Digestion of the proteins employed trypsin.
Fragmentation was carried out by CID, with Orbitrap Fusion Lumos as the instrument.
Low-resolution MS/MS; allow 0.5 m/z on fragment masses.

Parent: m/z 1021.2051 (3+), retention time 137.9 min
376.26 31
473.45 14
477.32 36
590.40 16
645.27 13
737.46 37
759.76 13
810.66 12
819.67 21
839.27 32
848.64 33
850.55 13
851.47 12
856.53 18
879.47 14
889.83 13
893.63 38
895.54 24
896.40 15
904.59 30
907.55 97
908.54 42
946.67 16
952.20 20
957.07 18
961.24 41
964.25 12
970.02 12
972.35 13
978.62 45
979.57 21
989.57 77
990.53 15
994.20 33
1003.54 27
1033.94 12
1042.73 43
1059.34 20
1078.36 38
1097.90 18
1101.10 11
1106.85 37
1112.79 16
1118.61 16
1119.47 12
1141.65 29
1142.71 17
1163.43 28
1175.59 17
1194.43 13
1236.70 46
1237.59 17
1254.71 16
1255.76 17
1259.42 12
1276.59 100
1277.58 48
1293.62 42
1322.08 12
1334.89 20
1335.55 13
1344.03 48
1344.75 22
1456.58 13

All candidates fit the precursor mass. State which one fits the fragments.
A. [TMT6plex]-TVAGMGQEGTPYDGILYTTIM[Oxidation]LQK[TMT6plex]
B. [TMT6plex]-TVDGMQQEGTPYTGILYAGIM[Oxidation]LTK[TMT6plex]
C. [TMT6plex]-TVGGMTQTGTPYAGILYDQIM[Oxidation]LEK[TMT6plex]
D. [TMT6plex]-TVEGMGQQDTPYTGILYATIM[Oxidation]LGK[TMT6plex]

Select B ([TMT6plex]-TVDGMQQEGTPYTGILYAGIM[Oxidation]LTK[TMT6plex]).

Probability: 0.99
Peak identities: 1276.59 (b10), 907.55 (y6), 989.57 (b7), 1277.58 (b10 13C), 1344.03 (b23(2+)), 1236.70 (b21(2+)), 978.62 (y7), 1042.73 (b17(2+)), 908.54 (y6 13C), 1293.62 (b22(2+)), 961.24 (b16(2+)), 1078.36 (b18(2+)), 893.63 (y14(2+)), 1106.85 (b19(2+)), 737.46 (y4), 477.32 (y2), 376.26 (y1), 904.59 (b15(2+)), 1141.65 (y8), 1163.43 (b20(2+)), 895.54 (b15-18(2+)), 979.57 (y7 13C), 819.67 (b13(2+)), 1334.89 (b23-18(2+)), 952.20 (b16-18(2+)), 1142.71 (y8 13C), 1175.59 (b9), 1118.61 (b8), 1254.71 (y9), 590.40 (y3), 990.53 (b7 13C), 850.55 (y5), 1119.47 (b8 13C), 1259.42 (y21(2+)), 1101.10 (y18(2+))